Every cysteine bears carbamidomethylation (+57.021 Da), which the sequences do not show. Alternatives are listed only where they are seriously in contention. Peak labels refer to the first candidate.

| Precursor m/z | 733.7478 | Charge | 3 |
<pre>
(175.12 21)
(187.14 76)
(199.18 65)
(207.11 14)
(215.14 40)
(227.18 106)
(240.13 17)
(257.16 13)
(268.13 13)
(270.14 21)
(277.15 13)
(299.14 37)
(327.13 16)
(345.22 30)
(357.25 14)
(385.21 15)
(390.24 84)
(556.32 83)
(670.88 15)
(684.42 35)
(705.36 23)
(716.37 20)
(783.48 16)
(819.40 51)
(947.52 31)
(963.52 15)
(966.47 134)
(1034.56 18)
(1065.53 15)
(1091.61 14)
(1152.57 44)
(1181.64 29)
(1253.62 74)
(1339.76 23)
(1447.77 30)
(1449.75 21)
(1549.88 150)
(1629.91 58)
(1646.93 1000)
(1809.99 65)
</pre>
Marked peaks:
y1+ 175.12
internal IT-CO 187.14
a2+ 199.18
internal IT 215.14
b2+ 227.18
y2-NH3+ 257.16
internal LY 277.15
internal YY-CO 299.14
internal YY 327.13
b3+ 390.24
y5+ 556.32
y6+ 684.42
y7+ 783.48
b17++ 963.52
y18-H2O++ 1034.56
y14+ 1549.88
y15-NH3+ 1629.91
y15+ 1646.93
y16+ 1809.99
Assignment: ILYYPPITNNNLVKPGQVR (confidence 99%)
Theoretical neutral mass: 2198.2212 Da
Precursor mass error: +0.2 ppm
Neutral mass: 2198.222 Da
Order not shown by the fragments: P6-L12, P15-Q17

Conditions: Sample origin: Nematostella vectensis. The protease here was trypsin. Instrument | Q Exactive. These are deconvoluted peaks, so an ion of higher charge, the precursor included, can appear at its 1+ m/z.